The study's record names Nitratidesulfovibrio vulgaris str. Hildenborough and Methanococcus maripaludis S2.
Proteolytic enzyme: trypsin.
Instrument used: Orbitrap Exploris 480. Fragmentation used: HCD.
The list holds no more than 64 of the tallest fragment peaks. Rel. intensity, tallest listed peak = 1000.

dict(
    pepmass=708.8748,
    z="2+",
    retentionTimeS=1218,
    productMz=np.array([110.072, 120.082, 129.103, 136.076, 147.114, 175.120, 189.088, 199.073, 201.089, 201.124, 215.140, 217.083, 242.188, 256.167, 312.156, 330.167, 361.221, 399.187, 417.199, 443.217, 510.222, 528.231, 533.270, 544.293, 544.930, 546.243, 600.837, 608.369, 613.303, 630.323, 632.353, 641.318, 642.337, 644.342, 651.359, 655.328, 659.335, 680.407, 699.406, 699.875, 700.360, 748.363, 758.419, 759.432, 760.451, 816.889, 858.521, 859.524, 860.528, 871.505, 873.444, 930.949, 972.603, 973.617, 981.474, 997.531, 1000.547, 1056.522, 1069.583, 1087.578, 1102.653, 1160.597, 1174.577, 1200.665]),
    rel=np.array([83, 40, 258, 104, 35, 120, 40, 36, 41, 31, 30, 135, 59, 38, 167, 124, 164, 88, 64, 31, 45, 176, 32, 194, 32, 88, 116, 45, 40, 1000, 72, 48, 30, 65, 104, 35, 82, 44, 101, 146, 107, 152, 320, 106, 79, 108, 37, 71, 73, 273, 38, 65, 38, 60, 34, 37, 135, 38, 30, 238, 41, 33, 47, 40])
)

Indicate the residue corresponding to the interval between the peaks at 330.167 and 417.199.
Gap 87.032: serine (S), residue mass 87.032.

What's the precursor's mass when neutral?
Multiplying (m/z − 1.00728) by 2 gives a neutral mass of 1415.735 Da.

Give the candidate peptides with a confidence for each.
DTLSELKPGDVSR
Estimated confidence: secure, 99%

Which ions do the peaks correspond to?
* 175.120 = y1
* 361.221 = y3
* 533.270 = y5
* 630.323 = y6
* 758.419 = y7
* 871.505 = y8
* 1000.547 = y9
* 1087.578 = y10
* 544.293 = y10++
* 1200.665 = y11
* 600.837 = y11++
* 651.359 = y12++
* 217.083 = b2
* 330.167 = b3
* 417.199 = b4
* 546.243 = b5
* 1056.522 = b10
* 199.073 = b2-H2O
* 312.156 = b3-H2O
* 399.187 = b4-H2O
* 528.231 = b5-H2O
* 641.318 = b6-H2O
* 189.088 = a2
* 700.360 = prec-NH3++
* 201.124 = LS internal
* 215.140 = TL internal
* 242.188 = LK internal

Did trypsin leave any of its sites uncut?
It has none.

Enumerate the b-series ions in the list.
b2, b3, b4, b5 and b10.

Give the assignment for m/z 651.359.
That peak, m/z 651.359, is y12++: the last 12 residues (TLSELKPGDVSR), charge 2+.

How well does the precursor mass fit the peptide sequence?
Referenced to the computed m/z of 708.8701, the error is +6.6 ppm.